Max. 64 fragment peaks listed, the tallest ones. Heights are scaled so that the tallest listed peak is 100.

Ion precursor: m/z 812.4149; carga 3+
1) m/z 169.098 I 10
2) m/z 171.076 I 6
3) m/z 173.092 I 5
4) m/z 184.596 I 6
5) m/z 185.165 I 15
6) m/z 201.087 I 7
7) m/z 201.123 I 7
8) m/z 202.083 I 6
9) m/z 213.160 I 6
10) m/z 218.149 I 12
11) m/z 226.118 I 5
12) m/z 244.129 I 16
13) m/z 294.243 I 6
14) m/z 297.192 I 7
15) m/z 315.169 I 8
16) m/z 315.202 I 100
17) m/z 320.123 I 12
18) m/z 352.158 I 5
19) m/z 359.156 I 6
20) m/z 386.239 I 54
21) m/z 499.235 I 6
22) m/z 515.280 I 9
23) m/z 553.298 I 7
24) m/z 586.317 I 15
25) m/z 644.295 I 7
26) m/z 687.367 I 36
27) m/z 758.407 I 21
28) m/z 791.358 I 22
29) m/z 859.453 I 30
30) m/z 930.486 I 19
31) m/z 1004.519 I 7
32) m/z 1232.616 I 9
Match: IVKDDIDGFLSGGSTATATAEAPAK
Match confidence: strong
Modified residues: none
Calculated monoisotopic mass: 2434.2227 Da
Precursor mass error: +0.0 ppm
Share of listed intensity explained: 84%
Bonds covered: 11 of 24
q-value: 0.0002
Protein's organism: Priestia megaterium
Neutral mass: 2434.223 Da
Labelled peaks:
y2: 218.149
y3: 315.202
y4: 386.239
y5: 515.280
y6: 586.317
y7: 687.367
y8: 758.407
y9: 859.453
y10: 930.486
y14: 1232.616
b2: 213.160
y2-NH3: 201.123
y3-H2O: 297.192
b5-H2O: 553.298
a2: 185.165
int AP: 169.098
int TA: 173.092
int AE: 201.087
int SGG: 202.083
int KD: 244.129
int DGF: 320.123
int KDD: 359.156

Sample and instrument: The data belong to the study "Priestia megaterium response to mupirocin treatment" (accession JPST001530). The sample was taken from Priestia megaterium NBRC 15308 = ATCC 14581. The study examines the expression of two isoleucyl-tRNA synthetase genes (ileS1, constitutive; ileS2, stress-induced and conferring mupirocin resistance) in Priestia megaterium. Cells were grown under control conditions and with mupirocin, and their proteomes were analysed. The sample: strain: NBRC 15308 (ATCC 14581). The proteins were cleaved with trypsin. Measurements were performed with Q Exactive as the instrument.